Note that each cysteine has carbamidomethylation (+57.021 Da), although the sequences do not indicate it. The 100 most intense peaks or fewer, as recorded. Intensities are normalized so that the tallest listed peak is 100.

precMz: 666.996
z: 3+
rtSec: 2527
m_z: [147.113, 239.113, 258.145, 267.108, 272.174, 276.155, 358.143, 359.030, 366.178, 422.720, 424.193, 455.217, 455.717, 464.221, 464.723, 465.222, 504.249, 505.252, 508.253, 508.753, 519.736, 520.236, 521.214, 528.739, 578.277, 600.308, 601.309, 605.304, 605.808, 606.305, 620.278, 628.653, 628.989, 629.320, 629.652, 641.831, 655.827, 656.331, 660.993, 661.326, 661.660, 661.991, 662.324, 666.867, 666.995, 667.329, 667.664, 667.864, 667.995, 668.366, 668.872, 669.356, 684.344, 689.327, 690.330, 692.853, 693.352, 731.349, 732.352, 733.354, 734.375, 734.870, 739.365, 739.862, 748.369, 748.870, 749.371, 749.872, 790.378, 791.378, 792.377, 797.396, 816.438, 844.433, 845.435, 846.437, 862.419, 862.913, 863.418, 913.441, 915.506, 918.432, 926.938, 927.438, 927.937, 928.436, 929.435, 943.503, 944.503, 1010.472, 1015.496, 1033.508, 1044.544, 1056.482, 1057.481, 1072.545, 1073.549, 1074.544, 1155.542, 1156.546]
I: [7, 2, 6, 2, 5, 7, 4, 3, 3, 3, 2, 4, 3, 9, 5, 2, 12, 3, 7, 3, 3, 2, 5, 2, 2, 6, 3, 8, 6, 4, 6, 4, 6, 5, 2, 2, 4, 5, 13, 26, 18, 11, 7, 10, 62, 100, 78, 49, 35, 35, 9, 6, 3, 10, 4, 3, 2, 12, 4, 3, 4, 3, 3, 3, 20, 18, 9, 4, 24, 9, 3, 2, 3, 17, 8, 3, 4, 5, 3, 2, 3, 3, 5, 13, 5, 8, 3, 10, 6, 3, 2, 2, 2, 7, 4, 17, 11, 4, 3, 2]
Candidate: DRLNTMLVEHTGQPMEK (prob. 0.99)
Modifications: none | Calculated mass: 1997.9663 Da | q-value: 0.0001 | Protein: ATP-dependent Clp protease proteolytic subunit 2 (clpP2, Q59993) | Location: 168-184 | Organism: Synechocystis sp. | Neutral mass: 1997.966 Da
Matched peaks:
667.329,prec^3 13C
667.664,prec^3 13C2
666.995,prec^3
667.995,prec^3 13C3
661.326,prec-17^3
790.378,y7
748.369,b13^2
748.870,b13^2 13C
661.660,prec-17^3 13C
1072.545,b9
844.433,b7
927.438,y8
660.993,prec-18^3
504.249,y4
731.349,b6
661.991,prec-17^3 13C2
1073.549,b9 13C
943.503,b8
689.327,y6
749.371,b13^2 13C2
791.378,y7 13C
464.221,y8^2
845.435,b7 13C
605.304,b10^2
928.436,y8 13C
147.113,y1
662.324,prec-17^3 13C3
1056.482,y9
276.155,y2
628.989,y16^3 13C
600.308,b5
258.145,y2-18
605.808,b10^2 13C
944.503,b8 13C
656.331,b11^2 13C
629.320,y16^3 13C2
926.938,b16^2
464.723,y8^2 13C
628.653,y16^3
1057.481,y9 13C
1074.544,b9 13C2
358.143,internal PME
455.217,y8-18^2
862.419,b15^2
732.352,b6 13C
749.872,b13^2 13C3
606.305,b10^2 13C2
655.827,b11^2
690.330,y6 13C
918.432,b16-17^2
505.252,y4 13C
739.862,b13-17^2
846.437,b7 13C2
733.354,b6 13C2
792.377,y7 13C2
739.365,b13-18^2
929.435,y8 13C2
455.717,y8-18^2 13C
366.178,b6^2
684.344,b12^2
422.720,b7^2
519.736,y9-18^2
816.438,a7
601.309,b5 13C
915.506,a8
1155.542,y10
1156.546,y10 13C
528.739,y9^2
578.277,y10^2
1044.544,a9
629.652,y16^3 13C3
239.113,internal HT
465.222,y8^2 13C2
520.236,y9-18^2 13C
267.108,internal EH
424.193,internal HTGQ

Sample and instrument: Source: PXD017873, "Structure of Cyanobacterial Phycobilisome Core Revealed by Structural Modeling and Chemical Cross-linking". The sample was obtained from Synechocystis sp. PCC 6803 substr. GT-S. The study aims to model the structure of the cyanobacterial phycobilisome core and its coupling to the photosystems. Isolated phycobilisome core preparations were cross-linked with an isotope-coded cross-linker, and the cross-links were identified by mass spectrometry. The cross-link restraints were combined with homology modeling. The sample: treatment: BS3 chemical cross-linking. Protease: trypsin. Source instrument: Q Exactive HF.